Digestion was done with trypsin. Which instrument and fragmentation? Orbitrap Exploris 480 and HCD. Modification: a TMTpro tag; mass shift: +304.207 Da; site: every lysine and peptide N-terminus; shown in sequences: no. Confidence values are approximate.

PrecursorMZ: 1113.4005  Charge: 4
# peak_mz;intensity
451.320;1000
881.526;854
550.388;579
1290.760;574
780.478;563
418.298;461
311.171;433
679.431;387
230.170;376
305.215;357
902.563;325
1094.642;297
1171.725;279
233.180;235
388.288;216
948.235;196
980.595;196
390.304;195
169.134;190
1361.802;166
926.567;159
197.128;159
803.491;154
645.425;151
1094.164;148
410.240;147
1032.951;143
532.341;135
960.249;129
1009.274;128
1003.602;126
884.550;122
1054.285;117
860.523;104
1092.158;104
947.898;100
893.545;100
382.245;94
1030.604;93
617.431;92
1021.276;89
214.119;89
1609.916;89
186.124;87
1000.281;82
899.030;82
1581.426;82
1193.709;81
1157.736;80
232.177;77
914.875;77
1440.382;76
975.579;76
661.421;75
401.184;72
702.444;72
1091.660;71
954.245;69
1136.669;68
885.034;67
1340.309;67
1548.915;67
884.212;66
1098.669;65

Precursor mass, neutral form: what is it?
A neutral mass of 4449.573 Da follows from (m/z − 1.00728) × 4.

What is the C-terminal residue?
Residue: lysine (K).

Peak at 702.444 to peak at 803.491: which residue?
Gap 101.047: threonine (T), residue mass 101.048.

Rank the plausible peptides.
1) IGGIGTVPVGRVETGVLKPGM(ox)VVTFAPVNVTTEVK (99%)

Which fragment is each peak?
int VP-CO 169.13, int VN-CO 186.12, int VP 197.13, int VN 214.12, whole tag 305.22, int PVN 311.17, a1 390.30, int PGM(ox)V 401.18, int PVNV 410.24, b1 418.30, y1 451.32, b3 532.34, y2 550.39, a4 617.43, b4 645.43, y3-H2O 661.42, y3 679.43, b5 702.44, y4 780.48, b6 803.49, y5 881.53, b7-H2O 884.55, b16²⁺ 899.03, b7 902.56, b22³⁺ 914.88, b23³⁺ 947.90, b23³⁺ 13C 948.24, y6 980.60, b25³⁺ 1030.60, b26³⁺ 1054.29, y7 1094.64, b18²⁺ 1171.73, y8 1193.71, y9 1290.76, y10 1361.80, y12 1609.92

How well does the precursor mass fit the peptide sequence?
The calculated value is m/z 1113.4036, and the resulting error is -2.8 ppm.

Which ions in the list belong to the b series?
b1, b3, b4, b5, b6, b7, b16, b18, b22, b23, b25 and b26.

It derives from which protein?
Elongation factor 1-alpha 1 (EEF1A1, P68104), residues 256 to 290 (not unique: other genes encoding it, 1).

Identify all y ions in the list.
y1, y2, y3, y4, y5, y6, y7, y8, y9, y10 and y12.